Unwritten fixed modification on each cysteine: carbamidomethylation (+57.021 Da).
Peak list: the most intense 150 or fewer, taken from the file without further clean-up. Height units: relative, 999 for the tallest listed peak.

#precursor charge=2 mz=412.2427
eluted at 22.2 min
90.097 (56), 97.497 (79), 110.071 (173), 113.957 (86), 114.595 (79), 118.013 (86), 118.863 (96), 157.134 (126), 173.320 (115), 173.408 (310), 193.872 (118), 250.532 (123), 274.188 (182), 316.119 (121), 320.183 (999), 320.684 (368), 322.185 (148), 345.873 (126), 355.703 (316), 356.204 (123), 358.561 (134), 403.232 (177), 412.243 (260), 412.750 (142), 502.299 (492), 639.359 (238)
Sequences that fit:
1) LAHVEVR [almost certain, 99%]
Molecular formula: C36H62N12O10 | Precursor error: -0.4 ppm | Bond coverage: 5 of 6 | Protein: Translation initiation factor IF-2 (infB, A0A0D8FYI4) | Residues: 791-797 | Observed mass: 822.471 Da
What each peak is:
274.188 → y2 +VR
403.232 → y3 +E
502.299 → y4 +V
639.359 → y5 +H
320.183 → y5(2+)
355.703 → y6(2+) +A
322.185 → b3 +LAH
157.134 → a2
412.243 → p(2+)
110.071 → H immonium
320.684 → y5(2+) M+1
356.204 → y6(2+) M+1

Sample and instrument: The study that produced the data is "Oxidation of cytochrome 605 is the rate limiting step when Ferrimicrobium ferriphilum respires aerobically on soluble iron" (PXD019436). The analysed material came from Ferrimicrobium acidiphilum DSM 19497. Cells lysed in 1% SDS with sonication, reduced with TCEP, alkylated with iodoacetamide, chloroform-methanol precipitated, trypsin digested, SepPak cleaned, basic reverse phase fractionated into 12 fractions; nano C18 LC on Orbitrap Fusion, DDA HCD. enzyme=trypsin. MS instrument: Orbitrap Fusion | fragmentation: HCD.